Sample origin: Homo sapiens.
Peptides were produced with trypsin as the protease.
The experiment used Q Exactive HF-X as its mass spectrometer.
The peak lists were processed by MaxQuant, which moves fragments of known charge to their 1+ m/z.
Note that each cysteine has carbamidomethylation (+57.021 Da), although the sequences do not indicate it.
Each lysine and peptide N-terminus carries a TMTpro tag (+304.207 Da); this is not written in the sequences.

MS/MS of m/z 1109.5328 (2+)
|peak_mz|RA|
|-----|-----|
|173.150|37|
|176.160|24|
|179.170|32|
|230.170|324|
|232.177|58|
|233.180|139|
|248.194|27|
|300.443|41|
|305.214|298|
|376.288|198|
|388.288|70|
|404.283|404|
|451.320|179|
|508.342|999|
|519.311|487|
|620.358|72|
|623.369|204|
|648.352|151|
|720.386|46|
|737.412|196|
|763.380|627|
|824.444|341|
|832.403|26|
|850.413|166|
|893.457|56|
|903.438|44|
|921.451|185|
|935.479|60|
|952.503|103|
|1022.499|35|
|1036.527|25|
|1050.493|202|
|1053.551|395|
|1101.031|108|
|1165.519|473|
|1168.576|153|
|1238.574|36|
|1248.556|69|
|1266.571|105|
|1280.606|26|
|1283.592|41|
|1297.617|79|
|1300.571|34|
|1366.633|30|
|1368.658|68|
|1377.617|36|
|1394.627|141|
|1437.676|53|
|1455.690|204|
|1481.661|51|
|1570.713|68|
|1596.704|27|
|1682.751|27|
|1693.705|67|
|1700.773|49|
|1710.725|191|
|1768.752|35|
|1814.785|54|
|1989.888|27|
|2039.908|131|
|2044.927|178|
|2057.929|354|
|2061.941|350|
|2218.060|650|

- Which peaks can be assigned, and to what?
  451.320 is y1, 508.342 is y2, 623.369 is y3, 737.412 is y4, 824.444 is y5, 952.503 is y6, 1053.551 is y7, 1168.576 is y8, 1297.617 is y9, 1368.658 is y10, 1455.690 is y11, 1570.713 is y12, 1814.785 is y14, 404.283 is b1, 519.311 is b2, 648.352 is b3, 763.380 is b4, 850.413 is b5, 921.451 is b6, 1050.493 is b7, 1165.519 is b8, 1266.571 is b9, 1394.627 is b10, 1481.661 is b11, 1710.725 is b13, 720.386 is y4-NH3, 935.479 is y6-NH3, 1036.527 is y7-NH3, 1437.676 is y11-H2O, 832.403 is b5-H2O, 903.438 is b6-H2O, 1248.556 is b9-H2O, 1693.705 is b13-NH3, 376.288 is a1, 620.358 is a3, 893.457 is a6, 1022.499 is a7, 1238.574 is a9, 1366.633 is a10, 1101.031 is parent-NH3^2+, 2218.060 is parent, 305.214 is intact tag

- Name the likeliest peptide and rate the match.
  VDEDSAEDTQSNDGK - 0.99

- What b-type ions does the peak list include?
  b1, b2, b3, b4, b5, b6, b7, b8, b9, b10, b11 and b13.